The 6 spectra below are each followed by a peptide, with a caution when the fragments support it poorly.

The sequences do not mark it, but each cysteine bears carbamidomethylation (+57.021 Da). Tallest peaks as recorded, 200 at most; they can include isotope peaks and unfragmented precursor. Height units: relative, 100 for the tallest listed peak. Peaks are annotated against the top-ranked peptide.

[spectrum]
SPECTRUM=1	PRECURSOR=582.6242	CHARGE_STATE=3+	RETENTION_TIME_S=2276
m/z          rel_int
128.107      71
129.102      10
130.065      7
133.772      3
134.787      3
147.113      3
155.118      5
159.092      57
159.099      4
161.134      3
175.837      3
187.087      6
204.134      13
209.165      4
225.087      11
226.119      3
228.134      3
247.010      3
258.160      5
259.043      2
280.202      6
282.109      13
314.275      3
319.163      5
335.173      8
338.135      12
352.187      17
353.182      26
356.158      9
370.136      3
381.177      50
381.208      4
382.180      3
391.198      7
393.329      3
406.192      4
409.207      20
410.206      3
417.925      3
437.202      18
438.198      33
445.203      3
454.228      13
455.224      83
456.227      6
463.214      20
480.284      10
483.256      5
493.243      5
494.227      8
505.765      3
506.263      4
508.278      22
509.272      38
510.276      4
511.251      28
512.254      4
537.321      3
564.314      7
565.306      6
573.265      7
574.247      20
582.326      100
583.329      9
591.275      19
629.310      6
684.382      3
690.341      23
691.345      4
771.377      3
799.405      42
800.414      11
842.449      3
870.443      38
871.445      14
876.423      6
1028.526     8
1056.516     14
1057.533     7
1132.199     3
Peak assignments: 147.113 -> y1 +K, 204.134 -> y2 +G, 319.163 -> y3 +D, 406.192 -> y4 +S, 463.214 -> y5 +G, 591.275 -> y6 +Q, 690.341 -> y7 +V, 876.423 -> y8 +W, 684.382 -> b7, 799.405 -> b8 +D, 870.443 -> b9 +A, 1056.516 -> b10 +W, 129.102 -> y1-H2O, 445.203 -> y5-H2O, 573.265 -> y6-H2O, 574.247 -> y6-NH3, 391.198 -> b8-H2O²⁺, 842.449 -> a9, 1028.526 -> a10, 159.092 -> immonium W, 691.345 -> y7 M+1, 800.414 -> b8 M+1, 871.445 -> b9 M+1
Suggested sequence: VVRASNGDAWVQGSDGK
Confidence: very high
PTMs: none
Residues whose order the peaks leave open: V1-G7

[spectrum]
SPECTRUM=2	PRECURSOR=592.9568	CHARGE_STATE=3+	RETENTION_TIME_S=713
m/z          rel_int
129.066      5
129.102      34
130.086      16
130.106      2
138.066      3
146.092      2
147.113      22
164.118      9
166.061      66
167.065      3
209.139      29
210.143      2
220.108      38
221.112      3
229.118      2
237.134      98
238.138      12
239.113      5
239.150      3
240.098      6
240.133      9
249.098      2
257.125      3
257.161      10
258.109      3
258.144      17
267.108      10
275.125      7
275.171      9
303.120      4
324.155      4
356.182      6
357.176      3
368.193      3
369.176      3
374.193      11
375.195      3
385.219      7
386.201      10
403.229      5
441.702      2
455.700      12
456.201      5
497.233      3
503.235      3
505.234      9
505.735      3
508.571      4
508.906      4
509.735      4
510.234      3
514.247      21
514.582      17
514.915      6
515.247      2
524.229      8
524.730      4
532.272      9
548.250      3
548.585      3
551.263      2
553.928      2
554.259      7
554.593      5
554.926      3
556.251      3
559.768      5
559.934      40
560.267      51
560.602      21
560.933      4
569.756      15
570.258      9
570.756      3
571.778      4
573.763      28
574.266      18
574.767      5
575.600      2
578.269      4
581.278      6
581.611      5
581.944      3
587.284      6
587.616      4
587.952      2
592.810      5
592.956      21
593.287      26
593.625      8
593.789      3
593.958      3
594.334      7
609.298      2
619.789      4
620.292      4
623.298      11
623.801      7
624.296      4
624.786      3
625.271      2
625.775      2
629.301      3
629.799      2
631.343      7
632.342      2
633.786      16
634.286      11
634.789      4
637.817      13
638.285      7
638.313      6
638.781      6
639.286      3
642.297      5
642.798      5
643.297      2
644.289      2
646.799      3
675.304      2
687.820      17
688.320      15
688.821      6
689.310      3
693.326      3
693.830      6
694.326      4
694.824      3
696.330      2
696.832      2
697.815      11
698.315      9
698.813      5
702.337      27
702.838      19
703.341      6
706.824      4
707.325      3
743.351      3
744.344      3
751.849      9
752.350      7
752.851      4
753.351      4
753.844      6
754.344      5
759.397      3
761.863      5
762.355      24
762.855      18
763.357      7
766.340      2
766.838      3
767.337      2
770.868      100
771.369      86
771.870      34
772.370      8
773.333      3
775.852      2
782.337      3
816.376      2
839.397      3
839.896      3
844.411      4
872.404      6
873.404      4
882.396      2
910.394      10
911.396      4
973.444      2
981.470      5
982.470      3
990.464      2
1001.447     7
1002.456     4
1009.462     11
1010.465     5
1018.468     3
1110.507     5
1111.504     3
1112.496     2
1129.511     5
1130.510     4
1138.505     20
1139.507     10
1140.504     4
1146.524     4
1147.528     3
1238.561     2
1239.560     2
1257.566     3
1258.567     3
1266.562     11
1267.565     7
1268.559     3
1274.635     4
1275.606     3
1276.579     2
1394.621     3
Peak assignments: 147.113 -> y1 +K, 275.171 -> y2 +Q, 403.229 -> y3 +Q, 532.272 -> y4 +E, 631.343 -> y5 +V, 759.397 -> y6 +Q, 990.464 -> y8 +CA, 1274.635 -> y10 +QR, 637.817 -> y10²⁺, 702.337 -> y11²⁺ +E, 770.868 -> y12²⁺ +H, 514.247 -> y12³⁺, 839.397 -> y13²⁺ +H, 559.934 -> y13³⁺, 237.134 -> b2 +VH, 374.193 -> b3 +H, 503.235 -> b4 +E, 1018.468 -> b8, 509.735 -> b8²⁺, 1146.524 -> b9 +Q, 573.763 -> b9²⁺, 623.298 -> b10²⁺ +V, 687.820 -> b11²⁺ +E, 751.849 -> b12²⁺ +Q, 129.102 -> y1-H2O, 130.086 -> y1-NH3, 257.161 -> y2-H2O, 258.144 -> y2-NH3, 385.219 -> y3-H2O, 386.201 -> y3-NH3, 973.444 -> y8-NH3, 629.301 -> y10-NH3²⁺, 693.326 -> y11-H2O²⁺, 693.830 -> y11-NH3²⁺, 761.863 -> y12-H2O²⁺, 762.355 -> y12-NH3²⁺, 356.182 -> b3-H2O, 209.139 -> a2, 587.284 -> parent-NH3³⁺, 592.956 -> parent³⁺, 229.118 -> int. VE, 239.113 -> int. HE-CO, 240.098 -> int. EQ-H2O, 249.098 -> int. HE-H2O, 257.125 -> int. QQ, 258.109 -> int. EQ, 267.108 -> int. HE, 275.125 -> int. HH, 357.176 -> int. QVE, 130.106 -> y1-H2O M+1, 210.143 -> a2 M+1, 238.138 -> b2 M+1, 375.195 -> b3 M+1, 510.234 -> b8²⁺ M+1, 514.582 -> y12³⁺ M+1, 514.915 -> y12³⁺ M+2, 515.247 -> y12³⁺ M+3, 560.267 -> y13³⁺ M+1, 560.602 -> y13³⁺ M+2, 560.933 -> y13³⁺ M+3, 574.266 -> b9²⁺ M+1, 574.767 -> b9²⁺ M+2, 587.616 -> parent-NH3³⁺ M+1, 587.952 -> parent-NH3³⁺ M+2, 593.287 -> parent³⁺ M+1, 593.625 -> parent³⁺ M+2, 593.958 -> parent³⁺ M+3, 623.801 -> b10²⁺ M+1, 629.799 -> y10-NH3²⁺ M+1, 632.342 -> y5 M+1, 638.313 -> y10²⁺ M+1, 688.320 -> b11²⁺ M+1, 688.821 -> b11²⁺ M+2, 694.326 -> y11-NH3²⁺ M+1, 694.824 -> y11-NH3²⁺ M+2, 702.838 -> y11²⁺ M+1, 703.341 -> y11²⁺ M+2, 752.350 -> b12²⁺ M+1, 752.851 -> b12²⁺ M+2, 753.351 -> b12²⁺ M+3, 762.855 -> y12-NH3²⁺ M+1, 763.357 -> y12-NH3²⁺ M+2, 771.369 -> y12²⁺ M+1, 771.870 -> y12²⁺ M+2, 772.370 -> y12²⁺ M+3, 839.896 -> y13²⁺ M+1, 1147.528 -> b9 M+1
Suggested sequence: VHHEQRCAQVEQQK
Confidence: very high
PTMs: only the fixed ones
Residues whose order the peaks leave open: Q5-R6, C7-A8

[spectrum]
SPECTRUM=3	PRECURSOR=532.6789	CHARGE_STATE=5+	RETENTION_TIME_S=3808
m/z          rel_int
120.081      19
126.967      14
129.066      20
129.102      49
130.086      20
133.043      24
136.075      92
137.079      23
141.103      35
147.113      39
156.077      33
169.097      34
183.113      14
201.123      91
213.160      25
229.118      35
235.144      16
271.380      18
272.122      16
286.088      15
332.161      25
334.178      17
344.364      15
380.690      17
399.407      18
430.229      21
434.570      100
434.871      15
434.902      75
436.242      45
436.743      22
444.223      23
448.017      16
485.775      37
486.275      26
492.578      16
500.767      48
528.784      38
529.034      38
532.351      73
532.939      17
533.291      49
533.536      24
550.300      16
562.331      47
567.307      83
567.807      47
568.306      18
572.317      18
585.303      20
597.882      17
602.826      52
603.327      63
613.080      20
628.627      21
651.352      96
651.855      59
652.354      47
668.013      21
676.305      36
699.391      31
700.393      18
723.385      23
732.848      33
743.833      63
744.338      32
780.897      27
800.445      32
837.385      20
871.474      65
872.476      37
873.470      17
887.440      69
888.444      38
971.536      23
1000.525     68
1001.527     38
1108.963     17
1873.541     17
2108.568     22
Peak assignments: 147.113 -> y1 +K, 562.331 -> y5, 699.391 -> y6 +H, 800.445 -> y7 +T, 871.474 -> y8 +A, 436.242 -> y8²⁺, 485.775 -> y9²⁺ +V, 567.307 -> y10²⁺ +Y, 602.826 -> y11²⁺ +A, 651.352 -> y12²⁺ +P, 434.570 -> y12³⁺, 723.385 -> y14²⁺ +GS, 780.897 -> y15²⁺ +D, 129.066 -> b2 +AG, 887.440 -> b8, 444.223 -> b8²⁺, 1000.525 -> b9 +L, 500.767 -> b9²⁺, 550.300 -> b10²⁺ +V, 129.102 -> y1-H2O, 130.086 -> y1-NH3, 141.103 -> int. PA-CO, 169.097 -> int. PA, 213.160 -> int. LV, 272.122 -> int. VDG, 332.161 -> int. PAY, 334.178 -> int. AYV, 133.043 -> immonium C(cam), 136.075 -> immonium Y, 137.079 -> immonium Y M+1, 434.902 -> y12³⁺ M+1, 436.743 -> y8²⁺ M+1, 486.275 -> y9²⁺ M+1, 567.807 -> y10²⁺ M+1, 568.306 -> y10²⁺ M+2, 603.327 -> y11²⁺ M+1, 651.855 -> y12²⁺ M+1, 652.354 -> y12²⁺ M+2, 700.393 -> y6 M+1, 872.476 -> y8 M+1, 888.444 -> b8 M+1, 1001.527 -> b9 M+1
Suggested sequence: AGCETRLVLVDGSPAYVATHTTRGK
Confidence: very high
PTMs: only the fixed ones
Residues whose order the peaks leave open: A1-G2, C3-V8, G12-S13, T21-G24

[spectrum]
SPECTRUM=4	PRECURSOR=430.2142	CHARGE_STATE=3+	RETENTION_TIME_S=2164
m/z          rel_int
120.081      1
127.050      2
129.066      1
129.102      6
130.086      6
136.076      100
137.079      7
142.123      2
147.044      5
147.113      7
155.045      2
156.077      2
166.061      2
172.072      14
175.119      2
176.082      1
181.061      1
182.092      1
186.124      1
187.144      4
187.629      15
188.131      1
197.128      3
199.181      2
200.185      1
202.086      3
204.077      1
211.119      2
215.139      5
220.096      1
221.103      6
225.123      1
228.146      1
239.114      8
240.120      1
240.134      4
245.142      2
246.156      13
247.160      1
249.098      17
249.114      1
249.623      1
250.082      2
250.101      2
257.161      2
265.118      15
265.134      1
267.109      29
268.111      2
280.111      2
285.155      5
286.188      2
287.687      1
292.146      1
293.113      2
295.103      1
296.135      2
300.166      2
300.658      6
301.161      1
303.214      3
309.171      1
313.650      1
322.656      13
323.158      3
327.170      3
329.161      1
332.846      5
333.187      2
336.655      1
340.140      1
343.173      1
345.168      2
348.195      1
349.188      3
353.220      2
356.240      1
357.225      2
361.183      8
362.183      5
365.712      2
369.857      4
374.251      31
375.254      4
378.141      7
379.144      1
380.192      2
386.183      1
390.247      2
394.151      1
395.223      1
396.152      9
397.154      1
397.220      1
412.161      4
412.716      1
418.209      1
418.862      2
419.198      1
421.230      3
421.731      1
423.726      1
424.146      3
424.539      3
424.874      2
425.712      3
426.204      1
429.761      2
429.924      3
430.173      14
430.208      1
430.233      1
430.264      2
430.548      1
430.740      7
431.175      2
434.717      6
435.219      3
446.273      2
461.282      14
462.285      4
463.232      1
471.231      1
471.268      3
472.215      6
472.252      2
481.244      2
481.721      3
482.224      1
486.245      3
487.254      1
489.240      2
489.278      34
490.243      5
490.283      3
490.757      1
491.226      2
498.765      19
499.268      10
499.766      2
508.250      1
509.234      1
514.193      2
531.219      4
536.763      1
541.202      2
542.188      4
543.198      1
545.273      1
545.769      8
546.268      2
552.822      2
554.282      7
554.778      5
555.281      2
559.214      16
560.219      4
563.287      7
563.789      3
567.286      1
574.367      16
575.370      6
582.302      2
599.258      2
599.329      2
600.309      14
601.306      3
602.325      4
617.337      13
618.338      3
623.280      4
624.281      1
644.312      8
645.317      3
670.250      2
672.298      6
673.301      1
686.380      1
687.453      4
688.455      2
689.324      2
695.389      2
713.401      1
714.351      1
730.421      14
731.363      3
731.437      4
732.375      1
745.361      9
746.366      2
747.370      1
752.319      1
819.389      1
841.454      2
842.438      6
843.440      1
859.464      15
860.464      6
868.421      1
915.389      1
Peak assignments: 175.119 -> y1 +R, 617.337 -> y5, 309.171 -> y5²⁺, 730.421 -> y6 +L, 365.712 -> y6²⁺, 859.464 -> y7 +E, 267.109 -> b2 +EH, 559.214 -> b4 +YE, 280.111 -> b4²⁺, 672.298 -> b5 +L, 336.655 -> b5²⁺, 265.134 -> y4-NH3²⁺, 600.309 -> y5-NH3, 300.166 -> y5-H2O²⁺, 300.658 -> y5-NH3²⁺, 841.454 -> y7-H2O, 842.438 -> y7-NH3, 421.230 -> y7-H2O²⁺, 249.098 -> b2-H2O, 412.161 -> b3-H2O, 541.202 -> b4-H2O, 239.114 -> a2, 531.219 -> a4, 424.539 -> parent-NH3³⁺, 430.208 -> parent³⁺, 430.173 -> int. HYE, 136.076 -> immonium Y, 137.079 -> immonium Y M+1, 240.120 -> a2 M+1, 268.111 -> b2 M+1, 301.161 -> y5-NH3²⁺ M+1, 421.731 -> y7-H2O²⁺ M+1, 424.874 -> parent-NH3³⁺ M+1, 560.219 -> b4 M+1, 618.338 -> y5 M+1, 673.301 -> b5 M+1, 843.440 -> y7-NH3 M+1, 860.464 -> y7 M+1
Suggested sequence: EHYELAIEER
Confidence: low

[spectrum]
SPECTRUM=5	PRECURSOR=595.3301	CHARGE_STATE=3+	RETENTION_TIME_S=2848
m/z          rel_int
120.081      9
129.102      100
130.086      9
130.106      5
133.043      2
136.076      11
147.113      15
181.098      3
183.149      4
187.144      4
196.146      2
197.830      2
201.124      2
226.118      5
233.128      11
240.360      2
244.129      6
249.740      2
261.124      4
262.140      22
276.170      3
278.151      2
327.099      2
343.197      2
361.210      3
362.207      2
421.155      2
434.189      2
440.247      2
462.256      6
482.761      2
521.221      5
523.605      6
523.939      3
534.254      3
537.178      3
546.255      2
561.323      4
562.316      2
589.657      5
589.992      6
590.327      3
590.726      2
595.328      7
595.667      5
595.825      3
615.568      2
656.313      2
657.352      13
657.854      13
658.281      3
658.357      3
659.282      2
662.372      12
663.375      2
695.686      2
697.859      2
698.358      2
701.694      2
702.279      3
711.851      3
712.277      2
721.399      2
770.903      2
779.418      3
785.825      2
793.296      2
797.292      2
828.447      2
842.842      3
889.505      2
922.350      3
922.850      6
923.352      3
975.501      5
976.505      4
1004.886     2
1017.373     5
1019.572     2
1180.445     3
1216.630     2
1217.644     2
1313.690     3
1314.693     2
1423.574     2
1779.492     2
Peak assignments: 147.113 -> y1 +K, 262.140 -> y2 +D, 361.210 -> y3 +V, 462.256 -> y4 +T, 561.323 -> y5 +V, 662.372 -> y6 +T, 889.505 -> y8 +NL, 1313.690 -> y12, 657.352 -> y12²⁺, 721.399 -> y13²⁺ +K, 828.447 -> y15²⁺ +VD, 343.197 -> b3 +KVD, 129.102 -> y1-H2O, 130.086 -> y1-NH3, 244.129 -> y2-H2O, 589.657 -> parent-NH3³⁺, 595.328 -> parent³⁺, 440.247 -> int. VDKP, 130.106 -> y1-H2O M+1, 589.992 -> parent-NH3³⁺ M+1, 590.327 -> parent-NH3³⁺ M+2, 595.667 -> parent³⁺ M+1, 657.854 -> y12²⁺ M+1, 658.357 -> y12²⁺ M+2, 663.375 -> y6 M+1, 1314.693 -> y12 M+1
Suggested sequence: KVDKPPTENLTVTVDK
Confidence: very high
PTMs: none
Residues whose order the peaks leave open: V2-D3, P5-E8, N9-L10

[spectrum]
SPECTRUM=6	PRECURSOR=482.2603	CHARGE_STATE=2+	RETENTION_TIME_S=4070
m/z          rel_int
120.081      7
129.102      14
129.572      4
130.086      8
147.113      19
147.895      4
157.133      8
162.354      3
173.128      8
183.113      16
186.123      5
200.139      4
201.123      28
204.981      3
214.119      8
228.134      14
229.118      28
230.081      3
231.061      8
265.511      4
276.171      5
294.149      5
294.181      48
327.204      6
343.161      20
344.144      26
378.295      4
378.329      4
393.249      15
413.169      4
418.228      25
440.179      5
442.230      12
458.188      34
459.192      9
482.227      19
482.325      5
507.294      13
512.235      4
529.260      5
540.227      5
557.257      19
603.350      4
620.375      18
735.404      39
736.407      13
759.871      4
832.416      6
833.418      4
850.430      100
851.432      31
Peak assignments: 147.113 -> y1 +K, 294.181 -> y2 +F, 393.249 -> y3 +V, 507.294 -> y4 +N, 620.375 -> y5 +L, 735.404 -> y6 +D, 850.430 -> y7 +D, 229.118 -> b2 +ID, 344.144 -> b3 +D, 129.102 -> y1-H2O, 130.086 -> y1-NH3, 276.171 -> y2-H2O, 603.350 -> y5-NH3, 832.416 -> y7-H2O, 201.123 -> a2, 186.123 -> int. NV-CO, 200.139 -> int. LN-CO, 214.119 -> int. NV, 228.134 -> int. LN, 231.061 -> int. DD, 327.204 -> int. LNV, 343.161 -> int. DLN, 442.230 -> int. DLNV, 458.188 -> int. DDLN, 120.081 -> immonium F, 459.192 -> int. DDLN M+1, 736.407 -> y6 M+1, 833.418 -> y7-H2O M+1, 851.432 -> y7 M+1
Suggested sequence: IDDLNVFK
Confidence: very high
PTMs: none
Residues whose order the peaks leave open: none

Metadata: Material from Trichoplusia ni was analysed. Recorded for this sample: strain: High Five cells; material: purified recombinant human UBR4/KCMF1/CALM1 complex with copurified insect proteins; extract: HisTrap affinity and size-exclusion purification. The proteins underwent trypsin digestion. Recorded with HCD fragmentation (instrument: Orbitrap Exploris 480).